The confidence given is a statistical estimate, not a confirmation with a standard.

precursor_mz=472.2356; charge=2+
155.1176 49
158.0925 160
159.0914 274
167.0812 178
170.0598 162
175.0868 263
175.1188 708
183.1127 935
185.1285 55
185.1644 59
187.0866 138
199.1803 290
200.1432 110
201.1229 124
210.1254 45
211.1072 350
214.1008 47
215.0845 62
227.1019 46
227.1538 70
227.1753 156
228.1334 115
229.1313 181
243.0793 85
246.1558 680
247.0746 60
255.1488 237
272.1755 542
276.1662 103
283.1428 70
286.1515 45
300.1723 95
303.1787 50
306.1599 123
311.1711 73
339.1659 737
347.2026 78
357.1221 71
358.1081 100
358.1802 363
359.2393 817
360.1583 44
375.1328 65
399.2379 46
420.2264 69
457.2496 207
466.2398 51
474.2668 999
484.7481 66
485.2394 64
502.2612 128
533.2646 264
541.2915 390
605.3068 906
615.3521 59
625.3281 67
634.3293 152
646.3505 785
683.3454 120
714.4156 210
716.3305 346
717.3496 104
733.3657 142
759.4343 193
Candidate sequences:
* [Gln->pyro-Glu]-QVQMDIAR, 99%
Modifications: cyclisation to pyroglutamate on the N-terminus
Chemical formula: C39H66N12O13S
Error: -2.8 ppm
Intensity explained: 51%
Bonds covered: 6 of 7
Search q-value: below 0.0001
Protein: Elongation factor Ts (tsf, Q5LRZ5)
Protein positions: 205-212
Organism: Ruegeria pomeroyi
Stretches of unproven order: Q1-V2
Peaks accounted for:
155.1176 49 ?
158.0925 160 y(1)-NH3
159.0914 274 ?
167.0812 178 ?
170.0598 162 ?
175.0868 263 ?
175.1188 708 y(1)
183.1127 935 a(2)
185.1285 55 int. IA
185.1644 59 ?
187.0866 138 ?
199.1803 290 ?
200.1432 110 ?
201.1229 124 ?
210.1254 45 ?
211.1072 350 b(2)
214.1008 47 ?
215.0845 62 ?
227.1019 46 ?
227.1538 70 ?
227.1753 156 ?
228.1334 115 int. VQ
229.1313 181 y(2)-NH3
243.0793 85 ?
246.1558 680 y(2)
247.0746 60 int. MD
255.1488 237 ?
272.1755 542 ?
276.1662 103 ?
283.1428 70 ?
286.1515 45 ?
300.1723 95 ?
303.1787 50 ?
306.1599 123 ?
311.1711 73 a(3)
339.1659 737 b(3)
347.2026 78 ?
357.1221 71 ?
358.1081 100 ?
358.1802 363 y(6)-H2O^2
359.2393 817 y(3)
360.1583 44 int. MDI
375.1328 65 int. QMD
399.2379 46 ?
420.2264 69 ?
457.2496 207 ?
466.2398 51 ?
474.2668 999 y(4)
484.7481 66 ?
485.2394 64 ?
502.2612 128 ?
533.2646 264 ?
541.2915 390 ?
605.3068 906 y(5)
615.3521 59 ?
625.3281 67 ?
634.3293 152 ?
646.3505 785 ?
683.3454 120 ?
714.4156 210 ?
716.3305 346 ?
717.3496 104 ?
733.3657 142 y(6)
759.4343 193 ?

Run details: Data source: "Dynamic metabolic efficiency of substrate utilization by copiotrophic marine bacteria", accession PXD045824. Species listed for the study: Alteromonas macleodii and Ruegeria pomeroyi DSS-3. Proteins were proteolysed with trypsin. Which instrument? Orbitrap Fusion.